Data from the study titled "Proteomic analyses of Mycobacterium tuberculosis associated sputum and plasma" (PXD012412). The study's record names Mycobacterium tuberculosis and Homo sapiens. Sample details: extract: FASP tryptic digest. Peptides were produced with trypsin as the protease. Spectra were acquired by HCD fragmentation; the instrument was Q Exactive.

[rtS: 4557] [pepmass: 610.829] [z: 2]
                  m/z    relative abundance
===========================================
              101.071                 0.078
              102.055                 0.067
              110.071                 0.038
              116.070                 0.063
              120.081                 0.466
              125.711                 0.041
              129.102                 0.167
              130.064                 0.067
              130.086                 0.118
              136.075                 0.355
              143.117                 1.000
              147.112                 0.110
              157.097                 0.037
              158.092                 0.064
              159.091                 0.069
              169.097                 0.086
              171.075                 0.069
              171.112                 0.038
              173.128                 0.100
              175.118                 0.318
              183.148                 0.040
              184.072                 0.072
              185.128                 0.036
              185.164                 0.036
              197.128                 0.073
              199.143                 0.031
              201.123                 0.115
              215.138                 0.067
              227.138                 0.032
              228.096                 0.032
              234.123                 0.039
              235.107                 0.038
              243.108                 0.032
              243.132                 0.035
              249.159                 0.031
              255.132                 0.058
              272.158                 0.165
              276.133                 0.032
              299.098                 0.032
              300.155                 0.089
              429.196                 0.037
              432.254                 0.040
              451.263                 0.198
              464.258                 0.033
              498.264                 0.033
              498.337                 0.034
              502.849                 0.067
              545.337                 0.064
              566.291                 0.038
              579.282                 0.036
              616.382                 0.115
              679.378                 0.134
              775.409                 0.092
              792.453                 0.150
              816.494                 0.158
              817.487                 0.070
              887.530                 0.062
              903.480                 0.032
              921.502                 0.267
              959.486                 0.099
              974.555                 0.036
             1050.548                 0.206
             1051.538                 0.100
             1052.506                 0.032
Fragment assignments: 143.117 (a1), 136.075 (Y immonium), 175.118 (y1), 921.502 (y7), 1050.548 (y8), 451.263 (y3), 272.158 (a2), 792.453 (y6), 679.378 (y5), 300.155 (b2), 215.138 (int. EI-CO), 102.055 (E immonium), 158.092 (y1-NH3), 566.291 (y4), 171.112 (b1), 429.196 (b3), 243.132 (int. EI), 903.480 (y7-H2O)
Sequences that fit:
1. [Carbamidomethyl]-IEEILDYLR | fairly confident, 85%
Modified residues: carbamidomethylation on the N-terminus
Explained intensity: 50%
Bond coverage: 7 of 8
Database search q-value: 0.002
From protein: Carbonic anhydrase 6 (CA6, P23280)
Taxon: Homo sapiens
Residues whose order the peaks leave open: Y7-L8